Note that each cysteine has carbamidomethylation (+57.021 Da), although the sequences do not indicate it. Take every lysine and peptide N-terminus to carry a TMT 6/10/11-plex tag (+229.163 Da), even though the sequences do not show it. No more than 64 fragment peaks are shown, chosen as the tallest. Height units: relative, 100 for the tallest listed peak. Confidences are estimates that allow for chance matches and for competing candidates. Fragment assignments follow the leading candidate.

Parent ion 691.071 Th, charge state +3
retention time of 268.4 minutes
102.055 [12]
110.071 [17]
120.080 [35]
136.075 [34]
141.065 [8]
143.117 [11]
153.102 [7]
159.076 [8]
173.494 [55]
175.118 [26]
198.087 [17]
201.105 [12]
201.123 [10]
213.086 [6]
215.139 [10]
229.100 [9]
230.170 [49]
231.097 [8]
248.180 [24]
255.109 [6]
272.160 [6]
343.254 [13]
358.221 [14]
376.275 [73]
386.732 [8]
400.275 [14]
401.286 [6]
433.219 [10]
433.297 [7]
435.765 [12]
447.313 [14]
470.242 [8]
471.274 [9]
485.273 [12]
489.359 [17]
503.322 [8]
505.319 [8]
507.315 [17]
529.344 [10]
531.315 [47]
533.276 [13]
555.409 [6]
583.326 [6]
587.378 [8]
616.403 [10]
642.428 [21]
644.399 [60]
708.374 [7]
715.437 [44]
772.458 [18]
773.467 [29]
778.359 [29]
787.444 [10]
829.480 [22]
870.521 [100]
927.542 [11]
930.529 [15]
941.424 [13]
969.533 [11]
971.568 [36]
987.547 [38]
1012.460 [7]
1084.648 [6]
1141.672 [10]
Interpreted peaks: 175.118 = y1 | 401.286 = y3 | 529.344 = y4 | 642.428 = y5 | 773.467 = y6 | 870.521 = y7 | 435.765 = y7^2 | 971.568 = y8 | 1084.648 = y9 | 1141.672 = y10 | 343.254 = b1 | 400.275 = b2 | 531.315 = b3 | 644.399 = b4 | 715.437 = b5 | 772.458 = b6 | 829.480 = b7 | 930.529 = b8 | 987.547 = b9 | 969.533 = b9-H2O | 503.322 = a3 | 616.403 = a4 | 141.065 = GT-H2O internal | 159.076 = GT internal | 201.105 = PM-CO internal | 215.139 = IT internal | 229.100 = PM internal | 272.160 = TGI internal | 470.242 = PMLQ internal | 583.326 = PMLQL internal | 230.170 = whole tag
Match: LGMIAGGTGITPMLQLIR [secure, 99%]
Chemical formula: C89[13C]4H164N23[15N]O24S2
Matched intensity: 56%
Measured neutral mass: 2070.191 Da
Stretches of unproven order: none

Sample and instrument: Sample from Sus scrofa domesticus. The proteins had been digested by trypsin. Peptides were fragmented with HCD and the spectra were recorded on Orbitrap Fusion.